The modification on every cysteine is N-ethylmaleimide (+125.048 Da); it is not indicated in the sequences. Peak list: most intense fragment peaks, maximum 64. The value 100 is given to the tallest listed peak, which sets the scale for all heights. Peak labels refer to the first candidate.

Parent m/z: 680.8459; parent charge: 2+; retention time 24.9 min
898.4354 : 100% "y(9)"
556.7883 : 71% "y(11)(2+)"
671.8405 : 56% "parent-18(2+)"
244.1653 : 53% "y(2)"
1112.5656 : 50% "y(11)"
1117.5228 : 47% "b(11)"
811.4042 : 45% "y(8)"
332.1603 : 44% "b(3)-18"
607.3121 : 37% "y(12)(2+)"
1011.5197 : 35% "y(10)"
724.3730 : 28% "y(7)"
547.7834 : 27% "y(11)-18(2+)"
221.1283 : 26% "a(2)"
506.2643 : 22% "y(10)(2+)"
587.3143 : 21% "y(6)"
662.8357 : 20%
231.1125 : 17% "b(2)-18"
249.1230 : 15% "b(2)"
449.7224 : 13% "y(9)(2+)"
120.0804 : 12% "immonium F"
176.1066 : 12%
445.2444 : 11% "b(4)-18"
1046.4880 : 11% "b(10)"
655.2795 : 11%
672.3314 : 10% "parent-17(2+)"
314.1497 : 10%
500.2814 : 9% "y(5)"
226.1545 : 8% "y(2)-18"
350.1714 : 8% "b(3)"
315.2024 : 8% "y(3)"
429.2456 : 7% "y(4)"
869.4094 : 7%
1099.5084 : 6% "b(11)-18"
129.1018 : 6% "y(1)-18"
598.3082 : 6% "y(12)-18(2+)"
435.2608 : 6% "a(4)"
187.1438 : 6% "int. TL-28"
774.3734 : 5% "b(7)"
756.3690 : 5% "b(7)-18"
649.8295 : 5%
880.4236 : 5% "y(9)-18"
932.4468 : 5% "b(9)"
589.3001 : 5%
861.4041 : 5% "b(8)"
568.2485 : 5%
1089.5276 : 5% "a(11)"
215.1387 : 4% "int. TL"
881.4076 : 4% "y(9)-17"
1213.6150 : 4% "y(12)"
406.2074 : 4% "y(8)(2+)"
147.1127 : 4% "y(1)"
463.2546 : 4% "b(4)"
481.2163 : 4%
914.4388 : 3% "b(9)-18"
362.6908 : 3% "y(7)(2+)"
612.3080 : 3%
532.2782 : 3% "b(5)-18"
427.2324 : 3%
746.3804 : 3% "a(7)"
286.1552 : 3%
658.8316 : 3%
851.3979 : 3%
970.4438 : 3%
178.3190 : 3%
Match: FTTLSSHSANAPK
Probability: 99%
Theoretical neutral mass: 1359.6783 Da; Intensity explained: 90%; Cleavages seen: 12 of 12; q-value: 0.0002

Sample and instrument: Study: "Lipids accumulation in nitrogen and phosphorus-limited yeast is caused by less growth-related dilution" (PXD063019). The study covers Yarrowia lipolytica and Rhodotorula toruloides. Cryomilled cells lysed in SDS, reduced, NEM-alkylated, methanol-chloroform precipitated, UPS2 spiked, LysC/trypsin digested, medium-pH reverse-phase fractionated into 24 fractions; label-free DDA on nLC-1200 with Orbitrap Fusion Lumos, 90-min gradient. Conditions of this sample: strain: IFO0880; material: cells; method: label-free data-dependent acquisition, Orbitrap Fusion Lumos. Digestion enzyme: trypsin. Fragmentation by HCD.